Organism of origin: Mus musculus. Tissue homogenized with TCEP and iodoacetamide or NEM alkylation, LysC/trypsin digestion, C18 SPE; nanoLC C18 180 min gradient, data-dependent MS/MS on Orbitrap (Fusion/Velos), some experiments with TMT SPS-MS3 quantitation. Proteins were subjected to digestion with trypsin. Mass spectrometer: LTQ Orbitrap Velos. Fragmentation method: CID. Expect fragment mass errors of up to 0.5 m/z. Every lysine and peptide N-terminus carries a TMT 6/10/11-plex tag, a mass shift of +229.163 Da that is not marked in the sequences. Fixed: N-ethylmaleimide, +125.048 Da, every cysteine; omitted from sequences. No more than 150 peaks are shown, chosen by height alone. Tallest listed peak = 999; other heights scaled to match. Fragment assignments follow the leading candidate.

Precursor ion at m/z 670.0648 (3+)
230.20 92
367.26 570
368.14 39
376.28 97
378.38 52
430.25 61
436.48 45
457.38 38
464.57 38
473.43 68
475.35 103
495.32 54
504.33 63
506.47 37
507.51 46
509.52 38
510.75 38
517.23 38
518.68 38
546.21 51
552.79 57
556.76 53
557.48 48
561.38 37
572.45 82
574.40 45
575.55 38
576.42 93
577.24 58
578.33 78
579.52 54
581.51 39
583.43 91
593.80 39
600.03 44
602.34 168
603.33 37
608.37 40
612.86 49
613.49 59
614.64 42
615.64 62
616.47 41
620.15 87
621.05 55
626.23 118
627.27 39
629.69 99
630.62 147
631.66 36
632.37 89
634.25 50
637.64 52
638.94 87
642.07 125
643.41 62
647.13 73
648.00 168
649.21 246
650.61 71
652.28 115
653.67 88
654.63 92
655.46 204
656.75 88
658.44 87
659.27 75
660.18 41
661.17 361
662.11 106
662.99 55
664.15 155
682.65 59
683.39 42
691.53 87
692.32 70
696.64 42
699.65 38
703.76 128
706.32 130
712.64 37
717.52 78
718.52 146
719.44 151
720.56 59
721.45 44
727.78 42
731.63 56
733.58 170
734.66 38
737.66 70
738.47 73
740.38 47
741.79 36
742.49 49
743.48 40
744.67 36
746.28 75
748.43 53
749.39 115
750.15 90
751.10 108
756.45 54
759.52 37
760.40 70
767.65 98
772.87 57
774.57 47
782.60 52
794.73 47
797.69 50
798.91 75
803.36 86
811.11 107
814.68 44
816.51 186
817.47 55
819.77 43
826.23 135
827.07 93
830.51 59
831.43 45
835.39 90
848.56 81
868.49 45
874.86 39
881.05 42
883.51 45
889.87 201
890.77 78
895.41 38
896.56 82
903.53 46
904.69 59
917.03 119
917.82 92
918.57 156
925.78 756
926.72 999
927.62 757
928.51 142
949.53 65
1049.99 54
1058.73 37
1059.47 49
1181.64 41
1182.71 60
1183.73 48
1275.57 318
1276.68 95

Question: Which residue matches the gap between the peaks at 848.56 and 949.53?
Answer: They sit 100.97 apart, and that matches threonine (T) (residue mass 101.05).

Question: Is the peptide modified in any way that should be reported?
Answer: No, nothing to report.

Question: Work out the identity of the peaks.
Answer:
376.28 → y1
733.58 → y2
367.26 → y2^2+
848.56 → y3
949.53 → y4
475.35 → y4^2+
630.62 → y6^2+
703.76 → y7^2+
811.11 → y9^2+
602.34 → b4
749.39 → b5
896.56 → b6
1059.47 → b7
1275.57 → b9
664.15 → precursor-H2O^3+
603.33 → b4 iso1
734.66 → y2 iso1
1276.68 → b9 iso1

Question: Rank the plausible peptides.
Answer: GTTLFFYTDKK (prob. 0.99)

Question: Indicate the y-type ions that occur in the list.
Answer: y1, y2, y3, y4, y6, y7 and y9.